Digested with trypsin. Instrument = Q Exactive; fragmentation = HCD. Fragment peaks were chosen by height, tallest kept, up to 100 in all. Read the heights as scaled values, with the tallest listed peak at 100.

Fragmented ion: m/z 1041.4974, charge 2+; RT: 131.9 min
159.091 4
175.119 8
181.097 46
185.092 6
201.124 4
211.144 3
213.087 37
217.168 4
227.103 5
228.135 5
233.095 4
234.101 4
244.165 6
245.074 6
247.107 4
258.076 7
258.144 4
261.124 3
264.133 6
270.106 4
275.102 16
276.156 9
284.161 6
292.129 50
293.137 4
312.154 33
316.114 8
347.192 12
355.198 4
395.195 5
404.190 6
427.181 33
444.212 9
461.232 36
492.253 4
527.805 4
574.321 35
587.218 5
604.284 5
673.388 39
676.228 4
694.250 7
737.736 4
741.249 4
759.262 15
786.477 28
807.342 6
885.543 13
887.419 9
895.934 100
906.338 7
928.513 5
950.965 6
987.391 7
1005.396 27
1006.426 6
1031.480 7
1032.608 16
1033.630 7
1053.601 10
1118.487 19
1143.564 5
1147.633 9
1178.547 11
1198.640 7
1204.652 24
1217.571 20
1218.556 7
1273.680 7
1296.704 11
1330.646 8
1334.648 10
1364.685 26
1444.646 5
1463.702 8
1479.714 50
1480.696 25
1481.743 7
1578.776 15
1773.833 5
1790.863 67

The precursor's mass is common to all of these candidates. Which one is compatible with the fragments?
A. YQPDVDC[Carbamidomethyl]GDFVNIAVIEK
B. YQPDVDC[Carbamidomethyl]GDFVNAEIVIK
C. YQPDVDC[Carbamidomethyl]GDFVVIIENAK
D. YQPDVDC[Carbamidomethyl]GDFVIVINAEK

Final answer: D, YQPDVDC[Carbamidomethyl]GDFVIVINAEK. Matched b and y ions by option: 13 for A, 12 for B, 13 for C and 16 for D.

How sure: 0.99
Assignments:
y2 276.16
y3 347.19
y4 461.23
y5 574.32
y6 673.39
y7 786.48
y8 885.54
y9 1032.61
y10 1147.63
y11 1204.65
y12 1364.69
y13 1479.71
y14 1578.78
y16 1790.86
y16(2+) 895.93
b2 292.13
y2-H2O 258.14
y4-NH3 444.21
y16-NH3 1773.83
y16-NH3(2+) 887.42
y17-H2O(2+) 950.97
b2-NH3 275.10
a2 264.13
int PD-CO 185.09
int PD 213.09
int IN 228.14
int PDV 312.15
int PDVD 427.18